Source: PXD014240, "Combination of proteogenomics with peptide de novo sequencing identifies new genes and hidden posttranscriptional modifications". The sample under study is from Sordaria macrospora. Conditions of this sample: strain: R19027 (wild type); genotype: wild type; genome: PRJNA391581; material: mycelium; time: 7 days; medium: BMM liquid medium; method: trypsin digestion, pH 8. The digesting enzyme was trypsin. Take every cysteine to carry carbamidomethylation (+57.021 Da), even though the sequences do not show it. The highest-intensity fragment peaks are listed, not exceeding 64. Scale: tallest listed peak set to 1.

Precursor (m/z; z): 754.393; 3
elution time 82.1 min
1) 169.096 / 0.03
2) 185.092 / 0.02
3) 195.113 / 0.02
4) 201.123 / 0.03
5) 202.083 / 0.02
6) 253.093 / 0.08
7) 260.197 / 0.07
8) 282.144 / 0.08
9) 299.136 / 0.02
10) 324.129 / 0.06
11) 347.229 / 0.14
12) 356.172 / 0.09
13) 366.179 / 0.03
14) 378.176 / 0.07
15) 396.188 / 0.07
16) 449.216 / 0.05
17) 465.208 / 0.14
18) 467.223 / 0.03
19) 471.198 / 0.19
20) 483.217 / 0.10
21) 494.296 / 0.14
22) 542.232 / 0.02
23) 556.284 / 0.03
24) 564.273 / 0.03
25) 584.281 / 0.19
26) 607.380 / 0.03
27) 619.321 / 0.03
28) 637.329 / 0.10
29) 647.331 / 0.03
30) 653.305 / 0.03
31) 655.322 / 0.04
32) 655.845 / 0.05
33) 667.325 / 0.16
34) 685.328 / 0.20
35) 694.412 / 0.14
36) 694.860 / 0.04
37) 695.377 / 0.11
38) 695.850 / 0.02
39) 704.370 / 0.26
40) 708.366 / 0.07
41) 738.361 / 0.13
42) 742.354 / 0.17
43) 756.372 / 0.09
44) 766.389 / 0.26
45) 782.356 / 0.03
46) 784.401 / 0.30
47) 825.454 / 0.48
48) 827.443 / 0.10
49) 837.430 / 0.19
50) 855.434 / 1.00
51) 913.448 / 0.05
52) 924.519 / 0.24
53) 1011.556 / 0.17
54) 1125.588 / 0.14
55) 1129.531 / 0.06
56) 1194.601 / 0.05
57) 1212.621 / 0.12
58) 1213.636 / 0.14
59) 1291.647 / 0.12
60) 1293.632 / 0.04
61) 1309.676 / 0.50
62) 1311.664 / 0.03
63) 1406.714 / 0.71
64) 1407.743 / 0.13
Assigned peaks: 260.197 y2+; 347.229 y3+; 494.296 y4+; 607.380 y5+; 694.412 y6+; 825.454 y7+; 924.519 y8+; 1011.556 y9+; 1125.588 y10+; 1212.621 y11+; 1309.676 y12+; 1406.714 y13+; 356.172 b3+; 471.198 b4+; 584.281 b5+; 685.328 b6+; 784.401 b7+; 855.434 b8+; 1194.601 y11-H2O+; 694.860 y13-H2O++; 667.325 b6-H2O+; 766.389 b7-H2O+; 837.430 b8-H2O+; 556.284 a5+; 827.443 a8+; 169.096 AP internal; 185.092 PS internal; 195.113 PP internal; 201.123 TV internal; 202.083 SN internal; 253.093 HD internal; 282.144 PPS internal; 299.136 PSN internal; 324.129 AHD internal; 366.179 HDI internal; 396.188 PPSN internal; 467.223 HDIT internal; 483.217 PPSNS internal
Possible identities:
1. FAHDITVAPPSNSVMSLFSLK (confident, 99%)
Modifications: none; Monoisotopic mass: 2260.1562 Da; Cleavages seen: 17 of 20; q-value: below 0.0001; Source protein: L-xylulose reductase (SMACR_02649, A0A8S9A606); Location: 10-30; Taxon: Sordaria macrospora; Stretches of unproven order: F1-H3, L20-K21